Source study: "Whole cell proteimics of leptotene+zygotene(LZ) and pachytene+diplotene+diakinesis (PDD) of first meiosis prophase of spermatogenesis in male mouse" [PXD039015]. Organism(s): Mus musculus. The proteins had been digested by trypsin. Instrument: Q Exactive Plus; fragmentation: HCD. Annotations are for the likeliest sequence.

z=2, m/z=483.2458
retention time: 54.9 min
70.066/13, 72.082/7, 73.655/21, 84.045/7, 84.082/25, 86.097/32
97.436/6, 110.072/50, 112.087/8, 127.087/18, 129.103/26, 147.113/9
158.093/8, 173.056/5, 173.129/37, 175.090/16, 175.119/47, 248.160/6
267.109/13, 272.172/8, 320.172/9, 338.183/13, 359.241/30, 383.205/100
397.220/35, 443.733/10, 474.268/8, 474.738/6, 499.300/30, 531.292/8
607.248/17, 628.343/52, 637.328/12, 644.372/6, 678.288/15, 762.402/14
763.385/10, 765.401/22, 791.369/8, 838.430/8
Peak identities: 86.10 -> L/I immonium, 112.09 -> R-NH3 immonium, 158.09 -> y1-NH3, 173.06 -> b2, 175.12 -> y1, 359.24 -> y3, 397.22 -> y6^2, 474.27 -> y4, 607.25 -> b5, 637.33 -> y5, 678.29 -> b6, 791.37 -> b7
Rank 1: GDRYDAIR
Confidence: firm
Competing matches: none found
Modifications: none
Monoisotopic mass: 964.4726 Da
Mass error: +4.6 ppm
Matched intensity: 29%
Bonds covered: 6 of 7
Organism: Mus musculus
Measured neutral mass: 964.477 Da
Apparently also in the isolation window: SLHELNPR (2+), giving 272.17 -> y2, 338.18 -> b3, 499.30 -> y4, 628.34 -> y5, 765.40 -> y6